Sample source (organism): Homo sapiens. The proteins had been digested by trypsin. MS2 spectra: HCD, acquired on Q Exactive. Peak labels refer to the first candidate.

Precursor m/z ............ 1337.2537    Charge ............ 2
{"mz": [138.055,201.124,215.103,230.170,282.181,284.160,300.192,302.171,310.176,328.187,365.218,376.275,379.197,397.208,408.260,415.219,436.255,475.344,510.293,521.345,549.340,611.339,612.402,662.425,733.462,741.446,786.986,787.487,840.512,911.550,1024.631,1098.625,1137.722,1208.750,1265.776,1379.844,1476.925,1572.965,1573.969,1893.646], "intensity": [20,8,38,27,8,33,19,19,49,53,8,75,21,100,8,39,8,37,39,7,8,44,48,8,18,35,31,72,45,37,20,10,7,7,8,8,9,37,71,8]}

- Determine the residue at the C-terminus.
  Lysine, symbol K.

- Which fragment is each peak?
  y1 +K[+229.1629] = 376.275; y2 +V = 475.344; y3 +H = 612.402; y4 +E = 741.446; y5 +V = 840.512; y6 +A = 911.550; y7 +L = 1024.631; y8 +L = 1137.722; y9 +A = 1208.750; y10 +G = 1265.776; y13 +PPL = 1572.965; y13²⁺ = 786.986; b2 +[+42.0106]-AT = 215.103; b3 +L = 328.187; b4 +S = 415.219; b3-H2O = 310.176; b4-H2O = 397.208; b5-H2O = 510.293; b6-H2O = 611.339; a3 = 300.192; internal-LS = 201.124; internal-TLS-H2O = 284.160; internal-TLS = 302.171; internal-PPLG = 365.218; internal-PPLGA = 436.255; internal-PPLGAL = 549.340; intact tag = 230.170; y13 iso1 = 1573.969

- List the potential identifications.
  {"[+42.0106]-ATLSLTVNSGDPPLGALLAVEHVK[+229.1629]": 0.99}

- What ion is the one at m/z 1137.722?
  What appears at m/z 1137.722 is y8, namely the last 8 residues (LLAVEHVK), charge 1+.

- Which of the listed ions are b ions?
  b2, b3 and b4.

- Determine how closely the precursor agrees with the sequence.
  The error is -0.9 ppm relative to the theoretical m/z of 1337.2549.